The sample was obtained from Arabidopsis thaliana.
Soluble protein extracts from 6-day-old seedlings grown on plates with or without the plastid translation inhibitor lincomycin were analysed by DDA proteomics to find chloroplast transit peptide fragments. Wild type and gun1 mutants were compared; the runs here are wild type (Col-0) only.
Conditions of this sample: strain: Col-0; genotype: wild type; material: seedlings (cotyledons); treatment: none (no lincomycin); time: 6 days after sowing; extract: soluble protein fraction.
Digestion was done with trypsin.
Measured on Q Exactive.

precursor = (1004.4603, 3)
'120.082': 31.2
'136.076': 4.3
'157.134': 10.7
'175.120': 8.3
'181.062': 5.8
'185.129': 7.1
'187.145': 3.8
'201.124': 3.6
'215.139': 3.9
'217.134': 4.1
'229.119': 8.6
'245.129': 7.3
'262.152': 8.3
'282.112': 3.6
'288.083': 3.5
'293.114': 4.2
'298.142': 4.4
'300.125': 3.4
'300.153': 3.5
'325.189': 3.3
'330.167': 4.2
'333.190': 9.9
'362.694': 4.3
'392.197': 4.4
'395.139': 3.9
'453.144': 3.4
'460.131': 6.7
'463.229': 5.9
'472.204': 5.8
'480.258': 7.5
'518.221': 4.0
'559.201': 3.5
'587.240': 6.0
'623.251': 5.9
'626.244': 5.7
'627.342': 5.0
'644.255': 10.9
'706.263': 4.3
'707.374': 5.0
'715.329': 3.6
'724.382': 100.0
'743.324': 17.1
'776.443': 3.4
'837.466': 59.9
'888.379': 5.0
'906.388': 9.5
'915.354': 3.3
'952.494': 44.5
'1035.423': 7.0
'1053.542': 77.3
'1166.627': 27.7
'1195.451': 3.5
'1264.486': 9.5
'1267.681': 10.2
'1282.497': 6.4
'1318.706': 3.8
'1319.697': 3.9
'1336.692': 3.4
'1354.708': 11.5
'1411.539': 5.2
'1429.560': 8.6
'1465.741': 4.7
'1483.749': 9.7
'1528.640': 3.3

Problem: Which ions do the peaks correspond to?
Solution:
175.12 y1 +R
262.15 y2 +S
333.19 y3 +A
480.26 y4 +F
724.38 y6 +PF
362.69 y6(2+)
837.47 y7 +L
952.49 y8 +D
1053.54 y9 +T
1166.63 y10 +L
1267.68 y11 +T
1354.71 y12 +S
1483.75 y13 +E
185.13 b2 +AL
300.15 b3 +D
472.20 b5 +GD
644.26 b7 +GD
743.32 b8 +V
906.39 b9 +Y
1035.42 b10 +E
1282.50 b12 +C[Carbamidomethyl]S
1429.56 b13 +F
1528.64 b14 +V
245.13 y2-NH3
463.23 y4-NH3
1336.69 y12-H2O
1465.74 y13-H2O
626.24 b7-H2O
888.38 b9-H2O
1264.49 b12-H2O
157.13 a2
715.33 a8
187.15 TL-CO internal
201.12 LD-CO internal
215.14 TL internal
229.12 LD internal
288.08 DGD internal
293.11 YE internal
330.17 LTD internal
392.20 PFF internal
395.14 C[Carbamidomethyl]SF internal
453.14 YEC[Carbamidomethyl] internal
120.08 immonium F
136.08 immonium Y

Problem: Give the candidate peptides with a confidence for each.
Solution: ALDGDGDVYEC[Carbamidomethyl]SFVESTLTDLPFFASR
Certainty: 99%

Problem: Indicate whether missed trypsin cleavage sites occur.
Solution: None present.

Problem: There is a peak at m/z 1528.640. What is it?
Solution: The ion observed at m/z 1528.640 is b14. It represents the first 14 residues (ALDGDGDVYECSFV), charge 1+.